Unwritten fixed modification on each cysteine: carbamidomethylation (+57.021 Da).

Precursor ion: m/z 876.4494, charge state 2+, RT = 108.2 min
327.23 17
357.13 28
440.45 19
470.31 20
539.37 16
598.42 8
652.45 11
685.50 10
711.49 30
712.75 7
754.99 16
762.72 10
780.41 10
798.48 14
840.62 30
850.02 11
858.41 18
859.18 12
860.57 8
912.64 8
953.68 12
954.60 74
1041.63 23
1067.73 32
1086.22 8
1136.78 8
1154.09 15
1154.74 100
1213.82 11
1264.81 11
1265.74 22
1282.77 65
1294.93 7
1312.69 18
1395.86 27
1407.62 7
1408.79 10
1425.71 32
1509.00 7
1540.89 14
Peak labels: {"327.23": "y(3)", "357.13": "b(3)", "440.45": "y(4)", "470.31": "b(4)", "539.37": "y(5)", "598.42": "b(5)", "685.50": "b(6)", "711.49": "y(7)", "754.99": "y(14)²⁺", "780.41": "b(7)-H2O", "798.48": "b(7)", "840.62": "y(8)", "912.64": "b(8)", "954.60": "y(9)", "1041.63": "b(9)", "1067.73": "y(10)", "1136.78": "y(11)-H2O", "1154.74": "y(11)", "1213.82": "b(11)", "1264.81": "y(12)-H2O", "1265.74": "y(12)-NH3", "1282.77": "y(12)", "1294.93": "b(12)-H2O", "1312.69": "b(12)", "1395.86": "y(13)", "1407.62": "b(13)-H2O", "1408.79": "b(13)-NH3", "1425.71": "b(13)", "1509.00": "y(14)", "1540.89": "b(14)"}
Candidate peptides:
  DQLLQSLNEGDVIDGK[+8.0142] (confidence 99%)
Modifications: a heavy SILAC label on K16; Formula: C67[13C]6H122N18[15N]2O29; Theoretical neutral mass: 1750.8829 Da; Precursor mass error: +0.8 ppm; Share of listed intensity explained: 86%; Backbone bonds with an ion: 12 of 15; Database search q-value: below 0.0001; Protein match: Small ribosomal subunit protein bS1 (rpsA, A0A0H3K8N9); Species: Staphylococcus aureus; Observed mass: 1750.884 Da; Order not fixed by the main ion series: D1-Q2, G10-D11, G15-K16

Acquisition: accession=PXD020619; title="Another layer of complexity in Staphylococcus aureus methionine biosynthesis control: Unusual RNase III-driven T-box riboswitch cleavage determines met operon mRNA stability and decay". Origin (species): Staphylococcus aureus subsp. aureus str. Newman. Digested with trypsin. Frag. method: CID. Expect fragment mass errors of up to 0.5 m/z.